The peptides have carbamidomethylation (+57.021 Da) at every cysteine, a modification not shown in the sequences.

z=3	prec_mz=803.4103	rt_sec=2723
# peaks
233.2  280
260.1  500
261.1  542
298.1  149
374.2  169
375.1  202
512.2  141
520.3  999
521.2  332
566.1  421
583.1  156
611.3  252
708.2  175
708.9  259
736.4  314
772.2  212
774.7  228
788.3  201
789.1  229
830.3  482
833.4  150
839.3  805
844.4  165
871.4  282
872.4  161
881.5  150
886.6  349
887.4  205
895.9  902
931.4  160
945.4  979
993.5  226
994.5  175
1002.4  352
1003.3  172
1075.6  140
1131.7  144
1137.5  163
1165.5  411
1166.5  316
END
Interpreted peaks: y2 +IK = 260.1; y4 +PY = 520.3; y4^2+ = 261.1; y7 +TLV = 833.4; y8 +C = 993.5; y18^3+ = 736.4; y19^3+ +D = 774.7; b7 = 772.2; b8 +V = 871.4; b9 +M = 1002.4; b10 +Y = 1165.5; b10^2+ = 583.1; b12^2+ +IH = 708.2; b13^2+ +C = 788.3; b14^2+ +T = 839.3; b15^2+ +L = 895.9; b16^2+ +V = 945.4; b19^2+ +PYI = 1131.7; y15-H2O^2+ = 931.4; b3-H2O = 298.1; b5-NH3 = 512.2; b15-H2O^2+ = 886.6; y4 13C = 521.2; b8 13C = 872.4; y8 13C = 994.5; b9 13C = 1003.3; b10 13C = 1166.5
Top candidate: SDIGRENVMYIHCTLVPYIK
ID confidence: 99%
PTMs: only the fixed ones | Formula: C107H170N28O31S2 | Calculated mass: 2407.2028 Da | Precursor mass error: +2.6 ppm | Intensity explained: 75% | Protein: CTP synthase (pyrG, P13242) | Position in protein: 163-182

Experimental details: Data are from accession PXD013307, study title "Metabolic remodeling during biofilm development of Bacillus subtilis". The sample originates from Bacillus subtilis subsp. subtilis NCIB 3610 = ATCC 6051 = DSM 10. Sample conditions: strain: NCIB 3610; material: pellicle biofilm cells; time: 28 h. Protease used: trypsin. For these spectra the fragmentation method was HCD. Fragments were measured at unit resolution, so match them within 0.5 m/z.